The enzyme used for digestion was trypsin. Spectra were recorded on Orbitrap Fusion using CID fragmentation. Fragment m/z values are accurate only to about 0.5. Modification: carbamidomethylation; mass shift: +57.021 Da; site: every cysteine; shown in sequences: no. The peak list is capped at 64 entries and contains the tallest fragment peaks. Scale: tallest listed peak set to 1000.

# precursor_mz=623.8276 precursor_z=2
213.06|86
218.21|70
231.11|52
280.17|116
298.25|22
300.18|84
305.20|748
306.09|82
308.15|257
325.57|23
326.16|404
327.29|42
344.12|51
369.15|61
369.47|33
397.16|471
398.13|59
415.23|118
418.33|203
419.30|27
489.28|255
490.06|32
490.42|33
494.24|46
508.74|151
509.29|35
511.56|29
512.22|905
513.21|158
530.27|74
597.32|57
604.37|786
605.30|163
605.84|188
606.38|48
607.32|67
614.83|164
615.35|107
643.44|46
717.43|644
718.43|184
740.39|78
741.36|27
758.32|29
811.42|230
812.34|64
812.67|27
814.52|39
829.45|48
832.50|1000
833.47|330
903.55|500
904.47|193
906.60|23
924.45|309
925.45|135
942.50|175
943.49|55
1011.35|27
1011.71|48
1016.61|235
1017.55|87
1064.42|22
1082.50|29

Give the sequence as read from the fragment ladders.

The uncharged mass of the precursor at m/z 623.8276 (2+) is 1245.641 Da.

y series | from C-terminus | start H2O + H+ (19.018):
y2 218.21: +199.19 = a gap (could be A + K/Q, in either order)
y3 305.20: +86.99 = S
y4 418.33: +113.13 = L/I
y5 489.28: +70.95 = A
y6 604.37: +115.09 = D
y7 717.43: +113.06 = L/I
y8 832.50: +115.07 = D
y9 903.55: +71.05 = A
y10 1016.61: +113.06 = L/I
From: last y ion; to: whole peptide (MH+); difference: 230.04 = a gap (could be D + D, or E + T, or M + V, in either order)

Take a proton (1.007) as the start and read the b series from the N-terminus:
b2 231.11: +230.10 = a gap (could be D + D, or E + T, or M + V, in either order)
b3 344.12: +113.01 = L/I
b4 415.23: +71.11 = A
b5 530.27: +115.04 = D
b6 643.44: +113.17 = L/I
b7 758.32: +114.88 = D
b8 829.45: +71.13 = A
b9 942.50: +113.05 = L/I
From the last b ion to the whole peptide (MH+, less water): 286.14 = a gap, not read here

The steps fix (230.10 Da)LADLDALS(199.19 Da), where a mass stands for residues that they leave open. L is written for L/I.

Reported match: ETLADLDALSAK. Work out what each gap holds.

ET weighs 230.090, for the gap of 230.10.
AK weighs 199.132, for the gap of 199.19.
Peptide mass: 1245.645 Da (calculated).

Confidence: 0.99
Ions assigned:
b(2)-H2O+	213.06
y(2)+	218.21
b(2)+	231.11
y(3)+	305.20
b(3)-H2O+	326.16
b(3)+	344.12
b(4)-H2O+	397.16
b(4)-H2O+ isotope	398.13
b(4)+	415.23
y(4)+	418.33
y(4)+ isotope	419.30
y(5)+	489.28
y(10)++	508.74
b(5)-H2O+	512.22
b(5)-H2O+ isotope	513.21
b(5)+	530.27
y(6)+	604.37
y(6)+ isotope	605.30
parent-H2O++	614.83
b(6)+	643.44
y(7)+	717.43
y(7)+ isotope	718.43
b(7)-H2O+	740.39
b(7)-H2O+ isotope	741.36
b(7)+	758.32
b(8)-H2O+	811.42
b(8)-H2O+ isotope	812.34
y(8)-H2O+	814.52
b(8)+	829.45
y(8)+	832.50
y(8)+ isotope	833.47
y(9)+	903.55
y(9)+ isotope	904.47
b(9)-H2O+	924.45
b(9)-H2O+ isotope	925.45
b(9)+	942.50
b(9)+ isotope	943.49
y(10)+	1016.61
y(10)+ isotope	1017.55
b(11)-H2O+	1082.50